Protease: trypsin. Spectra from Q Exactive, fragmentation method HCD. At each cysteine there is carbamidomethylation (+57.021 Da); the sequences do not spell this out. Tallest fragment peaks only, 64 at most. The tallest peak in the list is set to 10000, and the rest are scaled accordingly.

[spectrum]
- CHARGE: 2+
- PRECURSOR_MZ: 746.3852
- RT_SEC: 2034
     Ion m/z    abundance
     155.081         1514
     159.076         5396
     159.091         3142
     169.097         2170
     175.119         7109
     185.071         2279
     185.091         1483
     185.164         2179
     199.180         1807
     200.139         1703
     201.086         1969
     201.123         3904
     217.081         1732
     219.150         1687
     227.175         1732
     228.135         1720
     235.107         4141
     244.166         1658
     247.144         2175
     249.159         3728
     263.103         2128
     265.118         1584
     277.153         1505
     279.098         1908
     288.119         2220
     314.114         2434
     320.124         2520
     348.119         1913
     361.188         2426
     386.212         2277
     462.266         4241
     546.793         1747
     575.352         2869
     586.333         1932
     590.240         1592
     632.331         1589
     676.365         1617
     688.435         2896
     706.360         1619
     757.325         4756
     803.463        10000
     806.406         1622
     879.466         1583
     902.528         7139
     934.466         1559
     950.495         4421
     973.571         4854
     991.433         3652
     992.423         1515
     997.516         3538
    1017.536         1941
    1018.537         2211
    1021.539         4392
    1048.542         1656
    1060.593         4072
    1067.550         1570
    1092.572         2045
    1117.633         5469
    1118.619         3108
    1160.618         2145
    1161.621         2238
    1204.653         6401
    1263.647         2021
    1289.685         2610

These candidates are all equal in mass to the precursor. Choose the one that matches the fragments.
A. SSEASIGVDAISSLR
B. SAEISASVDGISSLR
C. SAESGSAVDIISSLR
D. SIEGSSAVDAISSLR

C, i.e. SAESGSAVDIISSLR.

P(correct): 99%
Peak assignments:
159.076	b2
175.119	y1
288.119	b3
462.266	y4
575.352	y5
590.240	b7
688.435	y6
803.463	y7
902.528	y8
973.571	y9
1060.593	y10
1117.633	y11
1204.653	y12